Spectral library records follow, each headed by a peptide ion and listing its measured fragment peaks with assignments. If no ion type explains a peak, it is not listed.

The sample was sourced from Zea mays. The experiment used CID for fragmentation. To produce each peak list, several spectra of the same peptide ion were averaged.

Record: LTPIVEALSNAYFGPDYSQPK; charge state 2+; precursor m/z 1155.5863
310.20 19.6 <int. PIV>
372.22 11.5 <y3>
439.25 19.2 <int. PIVE>
459.25 27.5 <y4>
510.29 21.3 <int. PIVEA>
524.33 26.5 <b5>
623.36 18.9 <int. PIVEAL>
653.38 37.5 <b6>
724.41 72.5 <b7>
834.39 33.7 <y7>
837.50 72.4 <b8>
891.41 100.0 <y8>
906.52 14.6 <b9-18>
924.53 18.8 <b9>
1038.48 58.7 <y9>
1038.57 12.1 <b10>
1040.00 21.1 <y19-17^2>
1048.51 47.5 <y19^2>
1109.61 33.2 <b11>
1146.57 33.8 <prec-18^2>
1201.54 37.0 <y10>
1272.58 17.7 <y11>
1272.68 17.8 <b12>
1273.59 18.9 <y11 isotope>
1386.61 12.9 <y12>
1419.75 13.0 <b13>
1473.66 19.9 <y13>
Est. probability: 0.99